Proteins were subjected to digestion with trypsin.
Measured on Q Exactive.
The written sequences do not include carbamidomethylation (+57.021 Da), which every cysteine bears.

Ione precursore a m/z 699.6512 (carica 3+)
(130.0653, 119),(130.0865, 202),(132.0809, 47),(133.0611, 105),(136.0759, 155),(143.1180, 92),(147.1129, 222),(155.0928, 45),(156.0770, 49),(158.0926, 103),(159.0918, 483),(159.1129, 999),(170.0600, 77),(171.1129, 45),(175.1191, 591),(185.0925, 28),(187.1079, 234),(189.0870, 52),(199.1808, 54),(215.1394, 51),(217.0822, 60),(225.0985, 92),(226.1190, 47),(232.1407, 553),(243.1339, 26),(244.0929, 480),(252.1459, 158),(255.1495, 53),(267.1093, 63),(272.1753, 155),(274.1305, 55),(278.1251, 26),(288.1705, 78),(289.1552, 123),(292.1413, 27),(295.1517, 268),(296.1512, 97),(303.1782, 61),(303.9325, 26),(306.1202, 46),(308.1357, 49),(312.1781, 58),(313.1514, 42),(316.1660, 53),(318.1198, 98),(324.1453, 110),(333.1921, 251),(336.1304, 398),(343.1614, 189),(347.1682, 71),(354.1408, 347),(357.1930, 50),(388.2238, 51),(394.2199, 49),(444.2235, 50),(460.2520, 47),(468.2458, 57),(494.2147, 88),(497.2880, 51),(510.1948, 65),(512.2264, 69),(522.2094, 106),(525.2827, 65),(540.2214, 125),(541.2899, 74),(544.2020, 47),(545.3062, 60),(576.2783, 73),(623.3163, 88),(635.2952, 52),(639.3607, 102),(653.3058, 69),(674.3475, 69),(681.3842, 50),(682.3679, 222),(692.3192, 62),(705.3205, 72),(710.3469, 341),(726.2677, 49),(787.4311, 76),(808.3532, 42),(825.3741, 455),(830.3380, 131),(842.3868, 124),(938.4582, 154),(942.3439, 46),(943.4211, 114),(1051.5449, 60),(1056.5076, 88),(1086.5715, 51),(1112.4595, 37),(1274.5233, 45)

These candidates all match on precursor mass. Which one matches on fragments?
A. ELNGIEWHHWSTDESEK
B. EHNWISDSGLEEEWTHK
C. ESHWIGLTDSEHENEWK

Answer: C

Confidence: almost certain
Explained peaks: 159.0918 is W immonium; 336.1304 is b3-18; 354.1408 is b3; 333.1921 is y2; 147.1129 is y1; 130.0865 is y1-17; 540.2214 is b4; 842.3868 is y6; 522.2094 is b4-18; 576.2783 is y4; 705.3205 is y5; 653.3058 is b5; 512.2264 is a4; 510.1948 is int(EHEN); 692.3192 is b6-18; 217.0822 is b2; 316.1660 is y2-17; 635.2952 is b5-18; 189.0870 is a2; 357.1930 is int(WIG); 444.2235 is y3-18; 1274.5233 is y10
Apparently also in the isolation window: SVEDKTEKELLDSYIDGR (3+, m/z 699.68): 175.1191 is y1; 187.1079 is b2; 232.1407 is y2; 347.1682 is y3; 460.2520 is y4; 623.3163 is y5; 710.3469 is y6; 825.3741 is y7; 938.4582 is y8; 1051.5449 is y9